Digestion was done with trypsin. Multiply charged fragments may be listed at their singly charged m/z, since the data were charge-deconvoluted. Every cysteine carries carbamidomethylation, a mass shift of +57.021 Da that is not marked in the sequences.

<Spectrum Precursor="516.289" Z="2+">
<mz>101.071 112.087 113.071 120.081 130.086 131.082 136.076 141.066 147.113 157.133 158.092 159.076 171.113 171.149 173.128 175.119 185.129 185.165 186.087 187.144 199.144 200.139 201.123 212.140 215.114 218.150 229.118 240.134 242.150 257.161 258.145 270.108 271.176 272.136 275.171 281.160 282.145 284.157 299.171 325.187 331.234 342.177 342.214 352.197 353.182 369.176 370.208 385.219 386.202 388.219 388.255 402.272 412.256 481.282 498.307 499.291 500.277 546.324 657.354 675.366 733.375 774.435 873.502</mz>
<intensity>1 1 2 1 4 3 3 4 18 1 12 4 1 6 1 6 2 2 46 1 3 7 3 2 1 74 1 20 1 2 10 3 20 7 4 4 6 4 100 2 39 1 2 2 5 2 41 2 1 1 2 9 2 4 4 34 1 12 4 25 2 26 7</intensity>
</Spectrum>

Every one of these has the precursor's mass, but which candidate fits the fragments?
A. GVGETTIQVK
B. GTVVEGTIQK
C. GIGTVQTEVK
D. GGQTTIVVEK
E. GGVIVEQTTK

B
For the b and y ions, the match counts are 1 for A, 9 for B, 4 for C, 2 for D and 1 for E.

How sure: 99%
Fragment assignments: 147.113 -> y1 | 275.171 -> y2 | 388.255 -> y3 | 546.324 -> y5 | 675.366 -> y6 | 774.435 -> y7 | 873.502 -> y8 | 159.076 -> b2 | 258.145 -> b3 | 130.086 -> y1-17 | 257.161 -> y2-18 | 657.354 -> y6-18 | 141.066 -> b2-18 | 240.134 -> b3-18 | 131.082 -> a2 | 101.071 -> Imm-Q